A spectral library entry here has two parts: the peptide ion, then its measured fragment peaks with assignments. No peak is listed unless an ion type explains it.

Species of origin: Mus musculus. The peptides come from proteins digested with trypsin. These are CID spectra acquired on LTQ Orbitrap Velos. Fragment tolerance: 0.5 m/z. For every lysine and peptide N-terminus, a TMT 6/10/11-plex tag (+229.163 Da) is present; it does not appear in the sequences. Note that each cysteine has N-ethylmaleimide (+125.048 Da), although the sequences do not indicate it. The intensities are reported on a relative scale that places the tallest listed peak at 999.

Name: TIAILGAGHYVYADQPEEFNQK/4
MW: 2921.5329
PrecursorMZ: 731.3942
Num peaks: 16
376.26 90 y1
504.33 97 y2
560.96 114 y7^2
618.38 129 y3
663.63 186 b11^2
682.40 52 y9^2
745.22 149 b12^2
748.43 58 y4-17
765.41 63 y4
780.60 110 b13^2 or b6-18
838.35 149 b14^2
894.49 42 y5
902.21 999 b15^2
1015.08 86 b17^2
1018.74 102 y15-18^2
1079.77 181 b18^2
P(correct): 0.99